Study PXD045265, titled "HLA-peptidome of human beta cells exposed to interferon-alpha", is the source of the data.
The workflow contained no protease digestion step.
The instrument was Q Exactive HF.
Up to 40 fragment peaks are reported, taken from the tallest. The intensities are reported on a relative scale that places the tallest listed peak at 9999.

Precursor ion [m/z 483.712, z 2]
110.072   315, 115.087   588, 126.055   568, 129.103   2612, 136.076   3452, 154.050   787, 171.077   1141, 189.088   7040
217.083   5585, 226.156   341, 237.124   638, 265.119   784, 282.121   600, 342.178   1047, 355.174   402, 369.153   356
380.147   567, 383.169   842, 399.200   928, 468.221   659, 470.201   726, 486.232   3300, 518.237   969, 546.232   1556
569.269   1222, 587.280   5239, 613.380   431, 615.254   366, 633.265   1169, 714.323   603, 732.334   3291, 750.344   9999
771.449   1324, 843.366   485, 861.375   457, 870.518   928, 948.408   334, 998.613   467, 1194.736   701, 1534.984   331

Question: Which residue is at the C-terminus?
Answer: Valine (V).

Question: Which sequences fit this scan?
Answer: SEYTSGHSV (confidence 0.99)

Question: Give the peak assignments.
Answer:
mz,ion
342.178,y3
399.200,y4
486.232,y5
587.280,y6
750.344,y7
217.083,b2
380.147,b3
468.221,y5-H2O
569.269,y6-H2O
732.334,y7-H2O
861.375,y8-H2O
189.088,a2
237.124,int. YT-CO
265.119,int. YT
282.121,int. SGH
369.153,int. SGHS
383.169,int. TSGH
110.072,immonium H
136.076,immonium Y

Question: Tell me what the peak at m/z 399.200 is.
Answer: That's y4 at m/z 399.200, in other words the last 4 residues (GHSV), charge 1+.

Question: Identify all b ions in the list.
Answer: b2 and b3.